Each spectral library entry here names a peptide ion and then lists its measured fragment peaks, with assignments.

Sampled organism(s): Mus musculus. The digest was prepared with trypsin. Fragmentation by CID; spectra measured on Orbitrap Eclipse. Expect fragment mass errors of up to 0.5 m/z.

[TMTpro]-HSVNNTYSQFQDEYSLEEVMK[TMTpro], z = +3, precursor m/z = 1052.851
451.19	15	y1
452.22	4	y1 isotope
551.98	3	?
582.32	24	y2
610.20	2	?
668.33	2	b9^2+
669.02	3	?
681.48	9	y3
682.32	5	y3 isotope
741.96	7	b10^2+
806.25	9	b11^2+
810.43	13	y4
811.56	2	y4 isotope
828.49	2	?
837.90	2	y11^2+
863.51	10	b12^2+
866.51	6	?
919.73	3	?
927.85	14	b13^2+
929.12	2	?
939.58	16	y5
940.62	5	y5 isotope
995.55	4	?
1009.77	26	b14^2+
1033.22	2	?
1086.99	2	?
1091.82	4	?
1100.55	8	y15^2+ or b16-H2O^2+
1101.16	13	?
1109.36	6	?
1110.04	5	?
1120.65	3	b7
1121.65	2	?
1127.54	2	?
1139.66	10	y7
1140.95	3	?
1174.29	23	b17^2+
1175.06	7	?
1230.72	4	?
1238.94	48	b18^2+
1240.00	11	?
1278.35	2	?
1279.74	8	?
1288.58	100	b19^2+
1289.66	5	?
1291.37	5	?
1302.76	4	y8
1335.65	2	b9
1336.65	3	?
1339.78	4	?
1345.92	3	?
1350.49	3	?
1351.85	3	?
1354.09	38	b20^2+
1355.18	8	?
1362.28	4	?
1377.50	3	?
1431.91	4	?
1432.83	3	?
1498.45	4	?
1501.39	3	?
1547.91	3	?
1610.77	2	b11
1930.99	2	?
ID confidence: almost certain, 99%